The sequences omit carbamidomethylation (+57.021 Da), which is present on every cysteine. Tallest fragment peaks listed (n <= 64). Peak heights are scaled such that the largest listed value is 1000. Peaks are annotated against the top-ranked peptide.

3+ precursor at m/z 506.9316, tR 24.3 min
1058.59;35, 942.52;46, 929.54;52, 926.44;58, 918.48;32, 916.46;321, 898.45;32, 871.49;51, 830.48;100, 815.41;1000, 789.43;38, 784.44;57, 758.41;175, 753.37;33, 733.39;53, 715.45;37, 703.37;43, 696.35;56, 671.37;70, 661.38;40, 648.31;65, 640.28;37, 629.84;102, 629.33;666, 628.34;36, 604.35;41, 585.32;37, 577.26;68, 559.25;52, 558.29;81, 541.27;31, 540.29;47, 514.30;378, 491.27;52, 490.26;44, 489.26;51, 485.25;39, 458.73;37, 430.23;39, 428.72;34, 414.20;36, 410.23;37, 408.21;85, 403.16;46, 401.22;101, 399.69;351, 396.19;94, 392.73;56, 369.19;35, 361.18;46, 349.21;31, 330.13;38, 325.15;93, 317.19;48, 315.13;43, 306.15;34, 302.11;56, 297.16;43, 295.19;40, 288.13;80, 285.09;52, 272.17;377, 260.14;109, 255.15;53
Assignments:
758.41	y7
396.19	b5-H2O
325.15	b4-H2O
558.29	y5
671.37	y6
577.26	b6
559.25	b6-H2O
871.49	y8
942.52	y9
430.23	y4
414.20	b5
Matches:
- EAAAAYALSLQADPK [0.90]
Modified residues: none | Calculated monoisotopic mass: 1517.7726 Da | Error: +0.3 ppm | Share of listed intensity explained: 13% | Cleavages seen: 7 of 14 | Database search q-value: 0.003 | Residues whose order the peaks leave open: E1-A5, A12-K15

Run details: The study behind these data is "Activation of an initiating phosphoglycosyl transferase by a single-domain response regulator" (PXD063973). Sample from Myxococcus xanthus DK 1622. Conditions of this sample: strain: DK1622 background; material: cells. Proteolysis was carried out with trypsin. MS instrument: Orbitrap Exploris 480 | fragmentation: HCD.